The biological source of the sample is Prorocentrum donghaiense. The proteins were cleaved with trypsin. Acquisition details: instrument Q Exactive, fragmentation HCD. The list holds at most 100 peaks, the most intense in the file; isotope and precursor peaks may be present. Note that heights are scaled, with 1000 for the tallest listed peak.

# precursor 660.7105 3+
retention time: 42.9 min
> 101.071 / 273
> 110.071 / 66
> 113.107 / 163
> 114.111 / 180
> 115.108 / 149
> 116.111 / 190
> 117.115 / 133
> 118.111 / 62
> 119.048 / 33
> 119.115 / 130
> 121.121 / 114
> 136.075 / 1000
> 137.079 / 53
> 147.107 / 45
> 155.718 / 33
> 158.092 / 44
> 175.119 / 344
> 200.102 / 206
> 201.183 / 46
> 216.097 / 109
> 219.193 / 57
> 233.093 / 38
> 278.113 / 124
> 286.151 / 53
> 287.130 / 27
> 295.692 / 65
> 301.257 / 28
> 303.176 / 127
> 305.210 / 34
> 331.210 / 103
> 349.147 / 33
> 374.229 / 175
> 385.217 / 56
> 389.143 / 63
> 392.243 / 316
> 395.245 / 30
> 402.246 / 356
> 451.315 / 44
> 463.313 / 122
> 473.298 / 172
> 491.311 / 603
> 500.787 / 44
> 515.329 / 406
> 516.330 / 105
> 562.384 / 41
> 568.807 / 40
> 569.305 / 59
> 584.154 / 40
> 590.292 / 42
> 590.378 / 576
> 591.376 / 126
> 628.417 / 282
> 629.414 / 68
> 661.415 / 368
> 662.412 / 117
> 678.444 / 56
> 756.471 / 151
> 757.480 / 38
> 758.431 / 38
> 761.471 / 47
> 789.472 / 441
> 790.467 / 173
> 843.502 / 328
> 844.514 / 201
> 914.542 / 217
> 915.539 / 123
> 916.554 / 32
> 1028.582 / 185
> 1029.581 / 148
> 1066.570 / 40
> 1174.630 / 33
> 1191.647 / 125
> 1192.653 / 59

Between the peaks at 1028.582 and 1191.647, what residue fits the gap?
The match is tyrosine (Y): gap 163.065, residue mass 163.063.

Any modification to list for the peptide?
Yes, namely an iTRAQ 8-plex tag on the N-terminus.

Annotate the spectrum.
101.071 immonium Q; 113.107 reporter ion; 114.111 reporter ion; 115.108 reporter ion; 116.111 reporter ion; 117.115 reporter ion; 118.111 reporter ion; 119.115 reporter ion; 121.121 reporter ion; 136.075 immonium Y; 137.079 immonium Y 13C; 158.092 y1-NH3; 175.119 y1; 200.102 int(AQ); 216.097 int(SQ); 278.113 int(YN); 286.151 y2-NH3; 303.176 y2; 305.210 cleaved tag; 349.147 int(YNA); 385.217 y3-NH3; 392.243 b1; 402.246 y3; 463.313 a2; 473.298 b2-H2O; 491.311 b2; 515.329 y4; 516.330 y4 13C; 562.384 a3; 590.378 b3; 628.417 y5; 756.471 y6; 757.480 y6 13C; 789.472 b5; 843.502 y7; 914.542 y8; 915.539 y8 13C; 1028.582 y9; 1029.581 y9 13C; 1066.570 b7; 1174.630 y10-NH3; 1191.647 y10; 1192.653 y10 13C

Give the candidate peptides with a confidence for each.
#1 (+304.21)-SVVAQYNASQLIVQR (near certain)

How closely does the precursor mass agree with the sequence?
Theory gives m/z 660.7108; the error is then -0.5 ppm.

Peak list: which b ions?
b1, b2, b3, b5 and b7.